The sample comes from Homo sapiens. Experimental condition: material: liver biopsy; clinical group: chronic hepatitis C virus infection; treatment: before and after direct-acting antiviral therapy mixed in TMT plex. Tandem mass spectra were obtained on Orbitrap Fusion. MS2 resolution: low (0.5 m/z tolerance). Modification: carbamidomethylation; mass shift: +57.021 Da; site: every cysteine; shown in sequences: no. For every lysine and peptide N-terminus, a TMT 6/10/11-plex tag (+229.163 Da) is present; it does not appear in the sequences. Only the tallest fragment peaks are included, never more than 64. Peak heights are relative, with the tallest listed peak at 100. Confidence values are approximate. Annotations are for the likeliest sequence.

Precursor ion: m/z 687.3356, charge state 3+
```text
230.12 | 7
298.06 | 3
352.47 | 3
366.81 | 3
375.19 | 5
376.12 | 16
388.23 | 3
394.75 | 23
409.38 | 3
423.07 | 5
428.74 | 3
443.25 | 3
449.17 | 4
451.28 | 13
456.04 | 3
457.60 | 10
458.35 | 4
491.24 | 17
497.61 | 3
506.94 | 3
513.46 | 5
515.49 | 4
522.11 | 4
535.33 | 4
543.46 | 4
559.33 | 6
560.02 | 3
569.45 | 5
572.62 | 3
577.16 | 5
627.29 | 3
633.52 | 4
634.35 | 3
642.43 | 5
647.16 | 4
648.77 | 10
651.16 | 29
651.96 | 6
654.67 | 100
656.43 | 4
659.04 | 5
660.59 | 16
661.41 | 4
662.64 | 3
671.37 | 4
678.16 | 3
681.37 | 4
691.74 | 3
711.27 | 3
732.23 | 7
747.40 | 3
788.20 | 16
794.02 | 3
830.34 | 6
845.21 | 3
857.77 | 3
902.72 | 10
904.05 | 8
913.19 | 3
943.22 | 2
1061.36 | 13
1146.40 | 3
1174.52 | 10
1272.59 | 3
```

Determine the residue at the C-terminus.
Lysine, i.e. K.

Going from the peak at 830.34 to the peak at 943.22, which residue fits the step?
The gap equals 112.88 and corresponds to leucine or isoleucine (L/I), which has a residue mass of 113.08.

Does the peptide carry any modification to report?
Yes, it has phosphorylation on S4.

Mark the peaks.
376.12 (y1) | 388.23 (b2) | 394.75 (y4(2+)) | 423.07 (b6-H3PO4(2+)) | 451.28 (y5(2+)) | 491.24 (y2) | 535.33 (b3) | 651.16 (y3) | 654.67 (parent-H3PO4(3+)) | 656.43 (b10-H3PO4(2+)) | 732.23 (b5-H3PO4) | 788.20 (y4) | 794.02 (b12-H3PO4(2+)) | 830.34 (b5) | 943.22 (b6) | 1061.36 (b8-H3PO4) | 1174.52 (b9-H3PO4) | 1272.59 (b9)

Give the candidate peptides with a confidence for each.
{"GTFS[+79.9663]QLSELHCDK": "98%"}

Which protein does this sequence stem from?
Hemoglobin subunit delta (HBD, P02042), residues 84 to 96.